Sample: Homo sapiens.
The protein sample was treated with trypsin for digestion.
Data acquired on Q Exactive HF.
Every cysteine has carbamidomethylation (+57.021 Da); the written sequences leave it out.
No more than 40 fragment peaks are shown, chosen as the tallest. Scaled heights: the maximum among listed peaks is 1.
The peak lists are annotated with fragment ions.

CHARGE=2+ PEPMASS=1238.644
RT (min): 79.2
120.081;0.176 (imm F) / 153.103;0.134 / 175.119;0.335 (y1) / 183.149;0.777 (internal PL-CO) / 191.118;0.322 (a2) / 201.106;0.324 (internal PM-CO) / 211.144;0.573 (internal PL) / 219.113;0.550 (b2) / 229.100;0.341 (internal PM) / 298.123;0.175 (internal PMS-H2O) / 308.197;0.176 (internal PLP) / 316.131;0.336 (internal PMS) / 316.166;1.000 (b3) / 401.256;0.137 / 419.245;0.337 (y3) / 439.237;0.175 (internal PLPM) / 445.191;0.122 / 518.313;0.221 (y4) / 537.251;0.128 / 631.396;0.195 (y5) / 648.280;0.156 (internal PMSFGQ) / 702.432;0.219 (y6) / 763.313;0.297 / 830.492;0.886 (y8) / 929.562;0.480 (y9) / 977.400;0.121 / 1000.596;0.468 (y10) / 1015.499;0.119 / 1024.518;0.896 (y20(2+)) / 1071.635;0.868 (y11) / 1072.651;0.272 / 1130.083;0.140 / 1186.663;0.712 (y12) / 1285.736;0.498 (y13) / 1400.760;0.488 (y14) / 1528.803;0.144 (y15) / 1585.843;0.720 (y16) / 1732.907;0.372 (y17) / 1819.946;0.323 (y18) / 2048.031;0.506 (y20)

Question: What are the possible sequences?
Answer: {"AFPLPMSFGQDVDAAVGAALVMLR": "very strong"}

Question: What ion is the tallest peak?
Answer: The ion at m/z 316.166 is b3, corresponding to the first 3 residues (AFP), charge 1+.

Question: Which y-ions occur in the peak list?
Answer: y1, y3, y4, y5, y6, y8, y9, y10, y11, y12, y13, y14, y15, y16, y17, y18 and y20.

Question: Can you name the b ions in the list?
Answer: b2 and b3.

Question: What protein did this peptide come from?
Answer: Sedoheptulokinase (SHPK, Q9UHJ6), residues 447 to 470.